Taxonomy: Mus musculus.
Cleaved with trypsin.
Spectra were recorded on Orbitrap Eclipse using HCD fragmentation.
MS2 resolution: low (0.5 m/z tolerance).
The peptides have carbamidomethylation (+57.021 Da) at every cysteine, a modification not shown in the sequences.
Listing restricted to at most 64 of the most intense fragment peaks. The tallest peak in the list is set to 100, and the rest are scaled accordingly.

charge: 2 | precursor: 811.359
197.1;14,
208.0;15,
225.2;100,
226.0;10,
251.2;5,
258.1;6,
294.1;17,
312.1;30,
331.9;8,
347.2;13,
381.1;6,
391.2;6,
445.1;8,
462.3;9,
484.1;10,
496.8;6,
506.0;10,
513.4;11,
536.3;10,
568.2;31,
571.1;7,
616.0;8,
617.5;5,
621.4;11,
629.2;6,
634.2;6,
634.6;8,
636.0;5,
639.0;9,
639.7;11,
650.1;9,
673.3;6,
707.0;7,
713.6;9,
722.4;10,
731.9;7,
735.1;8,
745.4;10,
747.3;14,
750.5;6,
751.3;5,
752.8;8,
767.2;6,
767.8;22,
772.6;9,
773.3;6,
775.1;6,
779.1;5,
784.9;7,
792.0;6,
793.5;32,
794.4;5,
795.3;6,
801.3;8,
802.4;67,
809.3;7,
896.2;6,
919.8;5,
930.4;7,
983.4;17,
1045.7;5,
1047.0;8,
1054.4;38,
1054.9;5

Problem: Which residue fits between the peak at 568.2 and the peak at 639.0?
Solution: gap=70.8; residue=alanine (A); residue mass=71.0

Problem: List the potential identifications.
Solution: SHSQGAASSSSEDLMK
How sure: 0.99

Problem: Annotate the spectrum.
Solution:
ion	m/z
a2	197.1
b2	225.2
b3-H2O	294.1
b3	312.1
y3	391.2
y4	506.0
b6	568.2
b7-H2O	621.4
b7	639.0
y6	722.4
y15++	767.8
b9-H2O	795.3
precursor-H2O++	802.4
y7	809.3
y9	983.4
y10	1054.4